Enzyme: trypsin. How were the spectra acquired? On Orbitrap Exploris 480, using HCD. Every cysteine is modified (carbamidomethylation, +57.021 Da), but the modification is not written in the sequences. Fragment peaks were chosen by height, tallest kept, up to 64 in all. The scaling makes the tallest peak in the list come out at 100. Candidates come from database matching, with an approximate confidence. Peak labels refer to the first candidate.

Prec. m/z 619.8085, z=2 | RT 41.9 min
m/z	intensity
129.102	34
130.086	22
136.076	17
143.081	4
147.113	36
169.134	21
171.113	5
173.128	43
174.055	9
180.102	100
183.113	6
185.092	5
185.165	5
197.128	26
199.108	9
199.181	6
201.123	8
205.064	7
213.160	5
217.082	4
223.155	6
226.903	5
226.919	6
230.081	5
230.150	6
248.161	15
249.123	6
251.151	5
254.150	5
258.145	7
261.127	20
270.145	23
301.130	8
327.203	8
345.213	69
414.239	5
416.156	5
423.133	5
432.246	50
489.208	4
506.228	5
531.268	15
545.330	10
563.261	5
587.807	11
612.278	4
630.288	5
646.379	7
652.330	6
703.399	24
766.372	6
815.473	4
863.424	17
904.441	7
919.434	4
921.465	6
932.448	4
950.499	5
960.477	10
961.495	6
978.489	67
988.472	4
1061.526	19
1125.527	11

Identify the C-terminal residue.
It is lysine (K).

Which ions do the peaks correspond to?
345.213 -> y3, 978.489 -> y9, 432.246 -> y4, 173.128 -> IS-CO internal, 147.113 -> y1, 129.102 -> y1-H2O, 197.128 -> b2-CH4SO, 703.399 -> y7, 130.086 -> y1-NH3, 261.127 -> b2, 1061.526 -> y10-CH4SO, 531.268 -> y10-CH4SO^2, 248.161 -> y2, 1125.527 -> y10, 587.807 -> precursor-CH4SO^2, 545.330 -> y5, 960.477 -> y9-H2O, 199.108 -> PT internal, 201.123 -> IS internal, 327.203 -> y3-H2O, 904.441 -> y8-NH3, 646.379 -> y6, 205.064 -> M(+15.99)G internal, 921.465 -> y8, 183.113 -> IS-H2O internal, 230.150 -> y2-H2O, 171.113 -> PT-CO internal, 414.239 -> y4-H2O, 630.288 -> b6-CH4SO, 563.261 -> y10^2, 254.150 -> b3-CH4SO, 423.133 -> M(+15.99)GW(+31.99) internal, 185.092 -> SP internal

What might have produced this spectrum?
1) IM(+15.99)GW(+31.99)GTISPTK (0.90)

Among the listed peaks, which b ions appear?
b2.